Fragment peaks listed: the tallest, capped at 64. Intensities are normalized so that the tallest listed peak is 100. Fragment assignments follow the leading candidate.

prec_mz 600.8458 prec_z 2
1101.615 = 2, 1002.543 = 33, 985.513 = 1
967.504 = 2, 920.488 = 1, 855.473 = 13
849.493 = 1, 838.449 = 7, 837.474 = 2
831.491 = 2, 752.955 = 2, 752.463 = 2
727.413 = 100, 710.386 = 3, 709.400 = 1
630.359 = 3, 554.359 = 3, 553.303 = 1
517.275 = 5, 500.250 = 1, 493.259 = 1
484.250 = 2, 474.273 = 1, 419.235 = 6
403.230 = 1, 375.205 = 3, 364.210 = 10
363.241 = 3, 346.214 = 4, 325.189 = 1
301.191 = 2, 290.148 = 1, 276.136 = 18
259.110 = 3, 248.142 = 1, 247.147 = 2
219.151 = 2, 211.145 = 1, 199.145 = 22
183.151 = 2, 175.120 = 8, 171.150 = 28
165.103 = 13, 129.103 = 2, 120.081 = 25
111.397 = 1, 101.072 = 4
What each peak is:
- y6, 727.413
- y8, 1002.543
- a2, 171.150
- imm F, 120.081
- b2, 199.145
- internal-FQ, 276.136
- y7, 855.473
- y6^2, 364.210
- y1, 175.120
- y7-NH3, 838.449
- y7-H2O^2, 419.235
- y4, 517.275
- b3, 346.214
- imm Q, 101.072
- y6-NH3, 710.386
- y5, 630.359
- internal-VFQ, 375.205
- y9, 1101.615
- internal-VF-CO, 219.151
- internal-VF, 247.147
- internal-PI-CO, 183.151
- y2, 290.148
- y8-NH3^2, 493.259
- y8-NH3, 985.513
- b4, 474.273
- y3, 403.230
- y4-NH3, 500.250
- internal-PIN, 325.189
- internal-PI, 211.145
- internal-PINLD, 553.303
- y6-H2O, 709.400
- internal-FQ-CO, 248.142
Candidate: VVFQPINLDR
Match probability: 99%
Mods: none
Elemental formula: C55H89N15O15
Explained intensity: 88%
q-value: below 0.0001
Source protein: Large ribosomal subunit protein uL15 (rplO, A0A4P6HP19)
Protein positions: 73-82
Residues the ladder does not order: none

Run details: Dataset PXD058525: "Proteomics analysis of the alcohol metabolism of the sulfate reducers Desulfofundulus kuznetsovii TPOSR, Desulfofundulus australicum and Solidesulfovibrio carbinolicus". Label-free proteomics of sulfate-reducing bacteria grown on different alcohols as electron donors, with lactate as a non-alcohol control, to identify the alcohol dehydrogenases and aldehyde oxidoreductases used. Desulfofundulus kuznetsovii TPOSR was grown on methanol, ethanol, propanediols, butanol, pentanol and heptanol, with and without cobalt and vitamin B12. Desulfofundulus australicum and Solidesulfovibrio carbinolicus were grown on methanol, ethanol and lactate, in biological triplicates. Digestion: trypsin. Tandem mass spectra were obtained on Orbitrap Exploris 480 by means of HCD fragmentation.